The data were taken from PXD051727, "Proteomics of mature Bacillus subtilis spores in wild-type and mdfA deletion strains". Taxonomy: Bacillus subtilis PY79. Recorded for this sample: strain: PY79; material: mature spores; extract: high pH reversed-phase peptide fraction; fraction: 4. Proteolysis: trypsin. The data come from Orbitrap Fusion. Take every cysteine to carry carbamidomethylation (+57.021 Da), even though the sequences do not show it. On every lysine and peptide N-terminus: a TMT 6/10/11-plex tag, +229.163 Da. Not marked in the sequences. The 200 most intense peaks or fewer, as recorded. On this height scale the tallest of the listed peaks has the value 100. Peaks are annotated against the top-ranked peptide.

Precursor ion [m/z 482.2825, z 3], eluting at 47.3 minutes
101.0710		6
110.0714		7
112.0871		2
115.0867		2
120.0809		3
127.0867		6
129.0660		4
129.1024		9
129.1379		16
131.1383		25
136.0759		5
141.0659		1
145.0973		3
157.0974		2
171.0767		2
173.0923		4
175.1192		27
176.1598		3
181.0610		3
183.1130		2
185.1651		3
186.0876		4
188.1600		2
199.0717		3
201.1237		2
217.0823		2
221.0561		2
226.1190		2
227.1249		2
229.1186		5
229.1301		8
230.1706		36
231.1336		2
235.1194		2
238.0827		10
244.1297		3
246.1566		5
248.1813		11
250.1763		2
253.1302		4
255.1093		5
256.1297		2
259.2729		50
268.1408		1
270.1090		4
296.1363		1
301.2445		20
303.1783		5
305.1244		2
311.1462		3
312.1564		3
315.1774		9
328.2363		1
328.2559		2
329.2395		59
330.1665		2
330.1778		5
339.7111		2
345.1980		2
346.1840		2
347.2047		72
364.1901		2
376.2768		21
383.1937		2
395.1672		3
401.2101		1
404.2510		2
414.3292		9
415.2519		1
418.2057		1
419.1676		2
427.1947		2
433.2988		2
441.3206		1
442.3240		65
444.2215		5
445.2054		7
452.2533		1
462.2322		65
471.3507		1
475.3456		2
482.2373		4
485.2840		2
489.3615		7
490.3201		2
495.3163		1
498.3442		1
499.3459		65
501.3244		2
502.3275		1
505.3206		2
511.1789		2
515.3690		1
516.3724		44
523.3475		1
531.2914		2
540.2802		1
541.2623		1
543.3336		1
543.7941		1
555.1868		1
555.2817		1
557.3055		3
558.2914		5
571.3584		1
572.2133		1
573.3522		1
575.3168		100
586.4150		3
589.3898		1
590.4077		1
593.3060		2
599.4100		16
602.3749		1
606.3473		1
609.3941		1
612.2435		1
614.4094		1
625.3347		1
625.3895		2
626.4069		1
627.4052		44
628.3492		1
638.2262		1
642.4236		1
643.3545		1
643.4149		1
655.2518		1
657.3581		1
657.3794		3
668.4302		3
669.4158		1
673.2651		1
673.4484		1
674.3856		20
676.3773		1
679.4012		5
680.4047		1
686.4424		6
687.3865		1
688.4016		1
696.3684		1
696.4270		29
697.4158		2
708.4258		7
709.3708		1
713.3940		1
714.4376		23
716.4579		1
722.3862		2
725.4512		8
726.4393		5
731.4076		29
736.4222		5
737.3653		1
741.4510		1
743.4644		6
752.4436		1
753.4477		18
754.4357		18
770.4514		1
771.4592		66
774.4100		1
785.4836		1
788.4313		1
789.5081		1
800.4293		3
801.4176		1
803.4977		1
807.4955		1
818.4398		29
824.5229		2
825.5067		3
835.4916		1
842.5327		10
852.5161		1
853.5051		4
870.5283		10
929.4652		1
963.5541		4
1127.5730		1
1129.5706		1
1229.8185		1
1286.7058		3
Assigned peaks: y1 at 175.1192 | y2 at 246.1566 | y3 at 347.2047 | y4 at 462.2322 | y5 at 575.3168 | y6 at 674.3856 | y7 at 731.4076 | y8 at 818.4398 | b1 at 329.2395 | b2 at 442.3240 | b3 at 499.3459 | b4 at 627.4052 | b5 at 714.4376 | b6 at 771.4592 | b7 at 870.5283 | y2-NH3 at 229.1301 | y3-NH3 at 330.1778 | y4-H2O at 444.2215 | y4-NH3 at 445.2054 | y5-H2O at 557.3055 | y5-NH3 at 558.2914 | y6-NH3 at 657.3581 | y7-H2O at 713.3940 | y8-H2O at 800.4293 | y8-NH3 at 801.4176 | y8-NH3^2+ at 401.2101 | y9-NH3 at 929.4652 | b4-H2O at 609.3941 | b5-H2O at 696.4270 | b5-NH3 at 697.4158 | b6-H2O at 753.4477 | b6-NH3 at 754.4357 | b7-H2O at 852.5161 | b7-NH3 at 853.5051 | a1 at 301.2445 | a2 at 414.3292 | a3 at 471.3507 | a4 at 599.4100 | a5 at 686.4424 | a6 at 743.4644 | a7 at 842.5327 | internal GV-CO at 129.1024 | internal TA-CO at 145.0973 | internal GV at 157.0974 | internal TA at 173.0923 | internal GQ at 186.0876 | internal DT-H2O at 199.0717 | internal LD-CO at 201.1237 | internal DT at 217.0823 | internal SGV-H2O at 226.1190 | internal LD at 229.1186 | internal SGV at 244.1297 | internal LDT-H2O at 312.1564 | internal LDT at 330.1665 | imm Q at 101.0710 | imm R-NH3 at 112.0871 | whole tag at 230.1706 | reporter at 129.1379 | reporter at 131.1383
Putative peptide: VIGQSGVLDTAR
Match confidence: 99%
Modifications: only the fixed ones; Molecular formula: C59[13C]4H110N17[15N]O20; Bond coverage: 11 of 11; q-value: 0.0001; Observed mass: 1443.826 Da